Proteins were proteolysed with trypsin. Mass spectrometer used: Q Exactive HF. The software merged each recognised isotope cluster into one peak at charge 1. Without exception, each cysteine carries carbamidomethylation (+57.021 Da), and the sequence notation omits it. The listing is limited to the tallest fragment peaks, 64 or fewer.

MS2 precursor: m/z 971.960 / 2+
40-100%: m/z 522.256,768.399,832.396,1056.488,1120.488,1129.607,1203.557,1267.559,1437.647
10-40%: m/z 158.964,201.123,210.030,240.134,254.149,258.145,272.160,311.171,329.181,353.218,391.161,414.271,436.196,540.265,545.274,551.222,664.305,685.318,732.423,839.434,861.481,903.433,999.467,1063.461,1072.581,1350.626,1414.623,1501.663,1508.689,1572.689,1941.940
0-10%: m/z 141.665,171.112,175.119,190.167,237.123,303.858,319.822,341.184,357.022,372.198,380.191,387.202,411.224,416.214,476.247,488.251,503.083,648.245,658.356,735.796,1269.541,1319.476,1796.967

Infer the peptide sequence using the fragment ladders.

For the precursor at m/z 971.960 in charge state 2+, the neutral mass is 1941.905 Da.

y series, read from the C-terminus, beginning at water plus a proton (19.018):
y1 175.119: +156.101 = R
y3 436.196: +261.077 = perhaps C(+57.02) + T, or M(+15.99) + N (order unknown)
y4 551.222: +115.026 = D
y5 664.305: +113.083 = L/I
y7 832.396: +168.091 = perhaps A + P (order unknown)
y8 903.433: +71.037 = A
y9 1063.461: +160.028 = C(+57.02)
y10 1120.488: +57.027 = G
y11 1267.559: +147.071 = F
y12 1414.623: +147.064 = F
y13 1501.663: +87.040 = S
y14 1572.689: +71.026 = A
Interval from the last y ion to the full peptide (MH+): 370.22 = a stretch that the mass alone does not identify

b fragments, read from the N-terminus, starting with one proton (1.007):
b2 171.112: +170.105 = perhaps A + V, or G + L/I (order unknown)
b3 258.145: +87.033 = S

Joining the ladders at b 258.145 and y 1572.689: 113.09 = L/I

Partial sequence: {170.105}SLASFFGCA{168.091}LD{261.077}R. Any L could be I.

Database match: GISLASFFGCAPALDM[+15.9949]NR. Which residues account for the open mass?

170.105 Da is GI, whose residues add up to 170.106.
168.091 Da is PA, whose residues add up to 168.090.
261.077 Da is M[+15.9949]N, whose residues add up to 261.078.
Total: 1941.908 Da calculated, 1941.905 Da from the precursor.

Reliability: 99%
Peak labels: {"175.119": "y_1", "436.196": "y_3", "551.222": "y_4", "664.305": "y_5", "832.396": "y_7", "903.433": "y_8", "1063.461": "y_9", "1120.488": "y_10", "1267.559": "y_11", "1414.623": "y_12", "1501.663": "y_13", "1572.689": "y_14", "171.112": "b_2", "258.145": "b_3", "372.198": "y_3-CH4SO", "768.399": "y_7-CH4SO", "839.434": "y_8-CH4SO", "999.467": "y_9-CH4SO", "1056.488": "y_10-CH4SO", "1203.557": "y_11-CH4SO", "1350.626": "y_12-CH4SO", "1437.647": "y_13-CH4SO", "1508.689": "y_14-CH4SO", "240.134": "b_3-H2O", "353.218": "b_4-H2O", "658.356": "b_7-H2O", "201.123": "int. IS", "254.149": "int. SLA-H2O", "272.160": "int. SLA"}